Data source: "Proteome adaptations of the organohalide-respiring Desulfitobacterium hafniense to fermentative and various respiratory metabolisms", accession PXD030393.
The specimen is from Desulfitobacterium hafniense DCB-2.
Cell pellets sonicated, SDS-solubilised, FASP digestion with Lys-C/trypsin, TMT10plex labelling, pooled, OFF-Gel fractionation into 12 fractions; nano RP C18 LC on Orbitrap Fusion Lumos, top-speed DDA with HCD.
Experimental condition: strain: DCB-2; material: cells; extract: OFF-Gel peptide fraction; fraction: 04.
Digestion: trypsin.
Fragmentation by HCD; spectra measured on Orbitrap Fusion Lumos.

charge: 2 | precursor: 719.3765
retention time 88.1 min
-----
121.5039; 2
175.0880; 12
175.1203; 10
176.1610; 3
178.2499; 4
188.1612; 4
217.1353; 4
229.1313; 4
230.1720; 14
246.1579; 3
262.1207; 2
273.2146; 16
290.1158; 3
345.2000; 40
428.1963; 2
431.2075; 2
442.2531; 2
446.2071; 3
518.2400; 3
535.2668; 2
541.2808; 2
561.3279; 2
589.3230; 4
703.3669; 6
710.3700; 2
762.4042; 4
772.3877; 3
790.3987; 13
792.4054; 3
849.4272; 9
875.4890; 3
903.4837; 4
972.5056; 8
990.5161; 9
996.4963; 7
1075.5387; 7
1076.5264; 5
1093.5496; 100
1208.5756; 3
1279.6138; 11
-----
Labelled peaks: y1 (175.1203); y2 (246.1579); y4 (535.2668); y7 (792.4054); y8 (849.4272); y9 (996.4963); y10 (1093.5496); b1 (345.2000); b2 (442.2531); b3 (589.3230); b5 (703.3669); b6 (790.3987); b7 (903.4837); b8 (990.5161); y2-17 (229.1313); y3-17 (431.2075); y4-17 (518.2400); y10-18 (1075.5387); y10-17 (1076.5264); b6-18 (772.3877); b8-18 (972.5056); a3 (561.3279); a6 (762.4042); a7 (875.4890); prec-18^2 (710.3700); int FGG (262.1207); int SW[Oxidation] (290.1158); int PFGGS (446.2071); cleaved tag (230.1720)
Top hit: [TMT6plex]-DPFGGSISW[Oxidation]AR 90%
Molecular formula: C62[13C]4H97N16[15N]O19; Intensity explained: 81%; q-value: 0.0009; Source protein: 3-chloro-4-hydroxyphenylacetate reductive dehalogenase (cprA, P81594); Taxon: Desulfitobacterium hafniense; Precursor neutral mass: 1436.738 Da